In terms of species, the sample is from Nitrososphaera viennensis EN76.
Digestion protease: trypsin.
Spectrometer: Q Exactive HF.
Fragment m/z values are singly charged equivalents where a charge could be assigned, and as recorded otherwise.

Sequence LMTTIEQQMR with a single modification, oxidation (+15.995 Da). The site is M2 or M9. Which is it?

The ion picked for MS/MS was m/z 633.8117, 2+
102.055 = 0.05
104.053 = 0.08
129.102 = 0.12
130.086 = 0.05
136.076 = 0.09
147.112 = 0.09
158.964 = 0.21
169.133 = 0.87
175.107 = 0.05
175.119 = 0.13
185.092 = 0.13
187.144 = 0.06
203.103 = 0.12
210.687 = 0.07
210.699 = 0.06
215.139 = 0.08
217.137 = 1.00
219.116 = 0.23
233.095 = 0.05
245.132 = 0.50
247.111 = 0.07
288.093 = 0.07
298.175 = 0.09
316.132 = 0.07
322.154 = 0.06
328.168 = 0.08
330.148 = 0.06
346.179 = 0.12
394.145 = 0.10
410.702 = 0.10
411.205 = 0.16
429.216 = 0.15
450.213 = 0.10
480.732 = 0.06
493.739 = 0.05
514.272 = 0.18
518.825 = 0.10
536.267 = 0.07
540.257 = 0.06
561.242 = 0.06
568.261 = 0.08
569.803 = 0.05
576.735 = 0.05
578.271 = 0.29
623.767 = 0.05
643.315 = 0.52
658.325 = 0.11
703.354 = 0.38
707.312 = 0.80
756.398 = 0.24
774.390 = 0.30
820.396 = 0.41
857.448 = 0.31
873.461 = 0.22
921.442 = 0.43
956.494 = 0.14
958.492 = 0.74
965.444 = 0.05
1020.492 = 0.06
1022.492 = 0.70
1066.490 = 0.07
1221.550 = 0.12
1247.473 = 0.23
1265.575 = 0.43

It is M9, and not M2, that fits b2 at 245.132, y5 at 707.312 and y8 at 1022.492. site: M9 | peptide: LMTTIEQQM[Oxidation]R.

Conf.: high, 99%
Fragment ions: 102.055 immonium E, 104.053 immonium M, 175.107 TT-CO internal, 175.119 y1, 185.092 TT-H2O internal, 187.144 TI-CO internal, 203.103 TT internal, 215.139 TI internal, 217.137 a2, 233.095 MT internal, 245.132 b2, 322.154 y2, 328.168 b3-H2O, 346.179 b3, 410.702 y6++, 429.216 b4-H2O, 450.213 y3, 514.272 y4-CH4SO, 561.242 y4-NH3, 568.261 y9-H2O++, 578.271 y4, 643.315 y5-CH4SO, 707.312 y5, 756.398 y6-CH4SO, 820.396 y6, 857.448 y7-CH4SO, 921.442 y7, 958.492 y8-CH4SO, 1022.492 y8